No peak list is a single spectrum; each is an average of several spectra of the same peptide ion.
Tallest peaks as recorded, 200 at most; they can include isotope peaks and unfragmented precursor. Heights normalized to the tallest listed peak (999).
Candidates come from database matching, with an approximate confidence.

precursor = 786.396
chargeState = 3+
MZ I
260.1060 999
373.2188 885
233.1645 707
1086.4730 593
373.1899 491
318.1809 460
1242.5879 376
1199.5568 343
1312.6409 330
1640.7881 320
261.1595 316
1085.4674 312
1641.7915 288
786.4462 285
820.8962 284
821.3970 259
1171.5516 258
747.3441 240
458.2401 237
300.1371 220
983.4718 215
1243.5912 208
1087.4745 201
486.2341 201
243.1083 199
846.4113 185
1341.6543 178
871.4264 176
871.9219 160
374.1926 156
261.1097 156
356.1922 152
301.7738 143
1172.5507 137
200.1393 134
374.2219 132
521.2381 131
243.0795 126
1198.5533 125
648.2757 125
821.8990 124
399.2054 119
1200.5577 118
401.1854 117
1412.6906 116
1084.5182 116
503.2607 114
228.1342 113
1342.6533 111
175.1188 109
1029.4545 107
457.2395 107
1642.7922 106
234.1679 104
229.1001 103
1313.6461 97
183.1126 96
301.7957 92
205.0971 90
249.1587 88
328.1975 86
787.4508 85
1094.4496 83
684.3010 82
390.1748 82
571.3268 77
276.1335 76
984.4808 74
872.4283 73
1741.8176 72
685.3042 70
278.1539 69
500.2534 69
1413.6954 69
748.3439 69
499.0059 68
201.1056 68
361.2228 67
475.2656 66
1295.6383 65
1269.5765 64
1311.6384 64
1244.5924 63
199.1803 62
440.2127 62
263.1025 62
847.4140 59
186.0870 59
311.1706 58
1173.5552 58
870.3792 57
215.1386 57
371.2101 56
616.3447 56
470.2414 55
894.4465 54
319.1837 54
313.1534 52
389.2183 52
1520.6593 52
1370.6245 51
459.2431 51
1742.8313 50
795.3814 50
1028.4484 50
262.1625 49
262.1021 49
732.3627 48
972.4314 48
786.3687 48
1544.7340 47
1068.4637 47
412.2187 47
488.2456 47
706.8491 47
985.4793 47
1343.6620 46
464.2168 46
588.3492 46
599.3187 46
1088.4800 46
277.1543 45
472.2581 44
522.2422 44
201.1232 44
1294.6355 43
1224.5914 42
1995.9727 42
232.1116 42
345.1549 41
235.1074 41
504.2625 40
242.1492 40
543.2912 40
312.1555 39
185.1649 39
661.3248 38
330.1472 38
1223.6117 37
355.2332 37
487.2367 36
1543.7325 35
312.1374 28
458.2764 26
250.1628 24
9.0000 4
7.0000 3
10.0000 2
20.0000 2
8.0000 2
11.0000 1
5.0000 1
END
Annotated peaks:
| m/z | ion |
|---|---|
| 175.1188 | y1 |
| 186.0870 | int AN |
| 200.1393 | int NI-28 |
| 201.1056 | int PM-28 |
| 205.0971 | int FG |
| 215.1386 | int IT |
| 228.1342 | int NI |
| 229.1001 | int PM |
| 232.1116 | int VC(cam)-28 |
| 233.1645 | a2 |
| 234.1679 | a2 M+1 |
| 242.1492 | int AVA |
| 243.1083 | int GAN |
| 260.1060 | int VC(cam) |
| 261.1097 | int VC(cam) M+1 |
| 261.1595 | b2 |
| 262.1625 | b2 M+1 |
| 276.1335 | int FGA |
| 300.1371 | int PMA |
| 312.1374 | int TPM-18 |
| 318.1809 | b3 |
| 319.1837 | b3 M+1 |
| 330.1472 | int TPM |
| 356.1922 | y3-17 |
| 361.2228 | a4 |
| 371.2101 | b4-18 |
| 373.1899 | int MAVA |
| 373.2188 | y3 |
| 374.1926 | int MAVA M+1 |
| 374.2219 | y3 M+1 |
| 389.2183 | b4 |
| 390.1748 | int FGAN |
| 399.2054 | int PMAV |
| 401.1854 | int TPMA |
| 470.2414 | y4-18 |
| 475.2656 | a5 |
| 486.2341 | b5-17 |
| 487.2367 | b5-17 M+1 |
| 488.2456 | y4 |
| 503.2607 | b5 |
| 504.2625 | b5 M+1 |
| 588.3492 | a6 |
| 599.3187 | b6-17 |
| 616.3447 | b6 |
| 648.2757 | y5 |
| 706.8491 | y13^2+ |
| 747.3441 | y6 |
| 748.3439 | y6 M+1 |
| 820.8962 | y15^2+ |
| 821.3970 | y15^2+ M+1 |
| 821.8990 | y15^2+ M+2 |
| 846.4113 | y7 |
| 847.4140 | y7 M+1 |
| 871.4264 | y16^2+ |
| 871.9219 | y16^2+ M+1 |
| 872.4283 | y16^2+ M+2 |
| 983.4718 | y8 |
| 984.4808 | y8 M+1 |
| 985.4793 | y8 M+2 |
| 1084.5182 | y9 |
| 1171.5516 | y10 |
| 1172.5507 | y10 M+1 |
| 1173.5552 | y10 M+2 |
| 1242.5879 | y11 |
| 1243.5912 | y11 M+1 |
| 1244.5924 | y11 M+2 |
| 1341.6543 | y12 |
| 1342.6533 | y12 M+1 |
| 1343.6620 | y12 M+2 |
| 1412.6906 | y13 |
| 1413.6954 | y13 M+1 |
| 1543.7325 | y14 |
| 1544.7340 | y14 M+1 |
| 1640.7881 | y15 |
| 1641.7915 | y15 M+1 |
| 1642.7922 | y15 M+2 |
Peptide: LFGANITPMAVASTHVVC(cam)DPTR
Conf.: 99%
Modified residues: carbamidomethylation on C18
Formula: C102H165N29O31S2
Intensity explained: 66%
From protein: SsrA-binding protein (smpB, P0A832)
Position in protein: 65-86
Organism: Escherichia coli
Residues whose order the peaks leave open: L1-F2, P20-T21

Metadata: The origin of the sample is Escherichia coli. Fragmentation was carried out by HCD.